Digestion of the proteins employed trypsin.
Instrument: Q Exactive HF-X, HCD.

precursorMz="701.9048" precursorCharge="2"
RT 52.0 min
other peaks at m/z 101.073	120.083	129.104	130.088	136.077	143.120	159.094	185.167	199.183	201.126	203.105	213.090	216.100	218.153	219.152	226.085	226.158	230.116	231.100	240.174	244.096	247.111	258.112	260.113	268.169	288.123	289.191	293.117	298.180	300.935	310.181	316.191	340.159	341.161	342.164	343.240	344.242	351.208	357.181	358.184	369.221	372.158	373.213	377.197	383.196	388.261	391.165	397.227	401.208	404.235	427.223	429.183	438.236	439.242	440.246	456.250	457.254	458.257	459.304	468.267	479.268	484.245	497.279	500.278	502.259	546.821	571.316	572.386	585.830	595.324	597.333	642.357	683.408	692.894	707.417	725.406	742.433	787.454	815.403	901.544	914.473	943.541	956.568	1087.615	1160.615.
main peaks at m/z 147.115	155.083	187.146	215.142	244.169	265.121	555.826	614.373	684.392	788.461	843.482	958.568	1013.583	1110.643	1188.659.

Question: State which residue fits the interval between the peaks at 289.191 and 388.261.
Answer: The distance between the peaks is 99.070, which fits the residue mass of valine (V), 99.068.

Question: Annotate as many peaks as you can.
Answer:
129.104 y1-H2O
130.088 y1-NH3
147.115 y1
187.146 a2
201.126 y2-NH3
215.142 b2
218.153 y2
288.123 int(TEG)
289.191 y3
298.180 b3-H2O
316.191 b3
388.261 y4
401.208 int(LTEG)
427.223 b4-H2O
484.245 b5-H2O
502.259 b5
572.386 y6
585.830 y12-H2O^2+
597.333 b6-H2O
692.894 precursor-H2O^2+
788.461 y8
901.544 y9
958.568 y10
1087.615 y11
1188.659 y12

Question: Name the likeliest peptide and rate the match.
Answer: TLTEGISELAVAAK, secure, 99%
Probably mixed in: NEFVVGYGLDYK (2+), giving b2 244.096, y2 310.181, b3 391.165, y7 815.403, y8 914.473, y10 1160.615